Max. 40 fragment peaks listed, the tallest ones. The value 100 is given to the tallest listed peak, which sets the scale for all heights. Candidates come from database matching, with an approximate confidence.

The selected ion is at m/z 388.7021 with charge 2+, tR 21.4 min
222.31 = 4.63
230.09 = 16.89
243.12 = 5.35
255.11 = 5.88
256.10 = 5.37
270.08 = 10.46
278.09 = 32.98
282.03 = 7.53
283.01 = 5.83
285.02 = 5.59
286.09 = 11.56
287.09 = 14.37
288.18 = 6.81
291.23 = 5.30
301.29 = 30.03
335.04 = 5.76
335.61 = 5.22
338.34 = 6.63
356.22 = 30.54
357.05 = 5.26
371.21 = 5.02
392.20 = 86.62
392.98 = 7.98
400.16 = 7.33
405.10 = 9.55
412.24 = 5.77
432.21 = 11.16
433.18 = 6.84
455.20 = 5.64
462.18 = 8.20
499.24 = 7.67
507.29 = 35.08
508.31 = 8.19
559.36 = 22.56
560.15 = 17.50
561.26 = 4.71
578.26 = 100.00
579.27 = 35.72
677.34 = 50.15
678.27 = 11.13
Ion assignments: 278.09: y2+ +MK | 335.04: y3+ +G | 392.20: y4+ +G | 507.29: y5+ +D | 578.26: y6+ +A | 677.34: y7+ +V | 270.08: b3+ +VVA | 499.24: b6+ +DGG | 508.31: y5+ iso1 | 579.27: y6+ iso1 | 678.27: y7+ iso1
Candidates, best first: {"VVADGGMK": 0.85, "VVADMNK": 0.15}
Different peptides fit this precursor.
Elemental formula: C32H57N9O11S
Monoisotopic mass: 775.3898 Da
Matched intensity: 57%
Bonds covered: 6 of 7
Neutral mass: 775.390 Da

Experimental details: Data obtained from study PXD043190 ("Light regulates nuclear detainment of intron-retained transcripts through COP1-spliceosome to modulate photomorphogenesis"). The sample was obtained from Arabidopsis thaliana. Sample conditions: genotype: DCS6 overexpression (YFP tag); treatment: immunoprecipitation bait DCS6 (YFP tag). Digest: trypsin. Instrument: Orbitrap Fusion, HCD. Fragment masses are of low resolution, good to about 0.5 m/z.